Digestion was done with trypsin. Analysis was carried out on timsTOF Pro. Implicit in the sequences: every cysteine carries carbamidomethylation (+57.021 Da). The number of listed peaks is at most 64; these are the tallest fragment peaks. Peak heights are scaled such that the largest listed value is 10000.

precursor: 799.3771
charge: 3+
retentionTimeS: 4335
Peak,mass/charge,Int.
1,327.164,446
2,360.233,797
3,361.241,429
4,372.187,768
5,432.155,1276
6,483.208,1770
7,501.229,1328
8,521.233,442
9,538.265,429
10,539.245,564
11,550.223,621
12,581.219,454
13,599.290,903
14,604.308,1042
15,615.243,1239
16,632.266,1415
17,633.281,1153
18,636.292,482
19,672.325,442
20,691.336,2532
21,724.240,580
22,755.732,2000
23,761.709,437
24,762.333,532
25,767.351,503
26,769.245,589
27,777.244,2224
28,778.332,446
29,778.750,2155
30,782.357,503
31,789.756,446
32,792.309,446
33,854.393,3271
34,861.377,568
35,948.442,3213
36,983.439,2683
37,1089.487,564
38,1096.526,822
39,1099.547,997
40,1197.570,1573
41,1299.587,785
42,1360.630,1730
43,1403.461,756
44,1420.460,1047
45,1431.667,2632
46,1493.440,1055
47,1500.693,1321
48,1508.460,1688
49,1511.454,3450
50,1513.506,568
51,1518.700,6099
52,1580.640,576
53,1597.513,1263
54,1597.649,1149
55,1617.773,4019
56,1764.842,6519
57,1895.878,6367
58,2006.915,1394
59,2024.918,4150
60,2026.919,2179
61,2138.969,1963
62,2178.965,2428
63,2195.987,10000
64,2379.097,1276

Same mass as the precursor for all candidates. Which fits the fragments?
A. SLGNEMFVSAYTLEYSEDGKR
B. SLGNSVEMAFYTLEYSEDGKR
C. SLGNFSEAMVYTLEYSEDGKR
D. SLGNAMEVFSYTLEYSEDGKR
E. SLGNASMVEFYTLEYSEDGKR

SLGNEMFVSAYTLEYSEDGKR, option A. How many b and y ions does each candidate match? 21 for A, 13 for B, 13 for C, 13 for D and 13 for E.

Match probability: 0.99
Explained peaks: 360.233 is y3; 372.187 is b4; 432.155 is GNEM internal; 501.229 is b5; 599.290 is y10++; 604.308 is y5; 615.243 is b6-NH3; 632.266 is b6; 691.336 is y6; 854.393 is y7; 861.377 is b8-NH3; 948.442 is y16++; 983.439 is y8; 1089.487 is y19-H2O++; 1096.526 is y9; 1197.570 is y10; 1360.630 is y11; 1431.667 is y12; 1500.693 is y13-H2O; 1518.700 is y13; 1617.773 is y14; 1764.842 is y15; 1895.878 is y16; 2006.915 is y17-H2O; 2024.918 is y17; 2138.969 is y18; 2178.965 is y19-NH3; 2195.987 is y19